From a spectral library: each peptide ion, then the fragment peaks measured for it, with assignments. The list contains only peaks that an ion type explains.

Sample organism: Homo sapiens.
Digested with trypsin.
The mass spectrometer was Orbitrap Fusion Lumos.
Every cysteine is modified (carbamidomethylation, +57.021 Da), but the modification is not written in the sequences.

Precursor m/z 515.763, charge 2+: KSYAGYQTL
<pre>
101.070; 27 <imm(Q)>
129.066; 11 <int(AG)>
132.101; 63 <y1+>
136.075; 76 <imm(Y)>
199.108; 16 <b2-NH3+>
215.138; 21 <y2-H2O+>
230.113; 11 <int(QT)>
233.149; 100 <y2+>
292.128; 19 <int(YQ)>
343.198; 15 <y3-H2O+>
450.229; 22 <b4+>
489.241; 20 <b5-H2O+>
506.759; 13 <precursor-H2O++>
507.257; 59 <b5+>
652.309; 19 <b6-H2O+>
670.319; 80 <b6+>
780.371; 15 <b7-H2O+>
781.360; 18 <b7-NH3+>
798.385; 68 <b7+>
881.406; 18 <b8-H2O+>
899.428; 21 <b8+>
</pre>
Match confidence: very high

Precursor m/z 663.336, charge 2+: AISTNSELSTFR
<pre>
157.133; 77 <a2+>
158.092; 1 <y1-NH3+>
161.092; 4 <int(ST-CO)>
171.076; 5 <int(ST-H2O)>
175.118; 10 <y1+>
185.128; 23 <b2+>
189.086; 5 <int(ST)>
201.123; 1 <int(IS)>
202.082; 2 <int(NS)>
216.098; 2 <int(TN)>
254.149; 5 <b3-H2O+>
272.161; 7 <b3+>
285.119; 4 <int(STN-H2O)>
303.130; 3 <int(STN)>
305.160; 1 <y2-NH3+>
322.187; 5 <y2+>
331.125; 1 <int(NSE)>
355.198; 4 <b4-H2O+>
423.235; 7 <y3+>
468.231; 2 <y8-H2O++>
468.731; 2 <y8-H2O++ iso1>
493.239; 2 <y4-NH3+>
510.267; 24 <y4+>
518.755; 2 <y9-H2O++>
606.323; 1 <y5-NH3+>
623.350; 30 <y5+>
734.385; 1 <y6-H2O+>
752.393; 18 <y6+>
821.413; 2 <y7-H2O+>
839.424; 37 <y7+>
935.458; 2 <y8-H2O+>
936.443; 8 <y8-NH3+>
953.467; 37 <y8+>
1036.500; 2 <y9-H2O+>
1037.488; 3 <y9-NH3+>
1054.514; 27 <y9+>
1123.534; 7 <y10-H2O+>
1124.526; 12 <y10-NH3+>
1141.544; 100 <y10+>
</pre>
Match confidence: very high

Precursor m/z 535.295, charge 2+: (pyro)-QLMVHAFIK
<pre>
104.052; 38 <imm(M)>
110.071; 50 <imm(H)>
120.080; 39 <imm(F)>
129.102; 52 <y1-H2O+>
130.086; 52 <y1-NH3+>
147.112; 85 <y1+>
197.127; 30 <a2+>
260.195; 25 <y2+>
308.183; 44 <y5++>
356.166; 69 <b3+>
357.718; 38 <y6++>
407.265; 28 <y3+>
423.237; 29 <y7++>
469.254; 22 <int(HAFI)>
478.303; 55 <y4+>
592.289; 47 <b5+>
615.359; 91 <y5+>
663.328; 81 <b6+>
714.431; 31 <y6+>
810.394; 100 <b7+>
845.464; 21 <y7+>
923.477; 32 <b8+>
</pre>
Match confidence: very high

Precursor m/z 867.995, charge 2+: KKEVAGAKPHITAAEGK
<pre>
204.132; 12 <y2+>
257.197; 18 <b2+>
333.176; 31 <y3+>
386.239; 18 <b3+>
404.208; 21 <y4+>
475.250; 27 <y5+>
485.306; 16 <b4+>
556.343; 19 <b5+>
576.300; 71 <y6+>
591.326; 16 <int(PHITAA)>
666.392; 19 <b13++>
684.404; 33 <b7+>
739.902; 25 <y15++>
766.434; 18 <b15++>
794.936; 18 <b16++>
803.950; 20 <y16++>
804.447; 34 <y16++ iso1>
812.498; 47 <b8+>
923.492; 100 <y9+>
1159.693; 23 <b11+>
1179.647; 59 <y12+>
1250.678; 77 <y13+>
1349.748; 36 <y14+>
1402.816; 18 <b14+>
1478.805; 25 <y15+>
</pre>
Match confidence: very high

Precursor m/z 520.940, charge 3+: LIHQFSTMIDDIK
<pre>
147.112; 68 <y1+>
199.180; 56 <a2+>
227.175; 62 <b2+>
260.197; 72 <y2+>
344.145; 33 <int(IDD)>
364.235; 23 <b3+>
490.249; 52 <y4+>
492.289; 21 <b4+>
603.334; 100 <y5+>
734.376; 48 <y6+>
809.426; 22 <b7-H2O+>
835.413; 25 <y7+>
</pre>
Match confidence: very high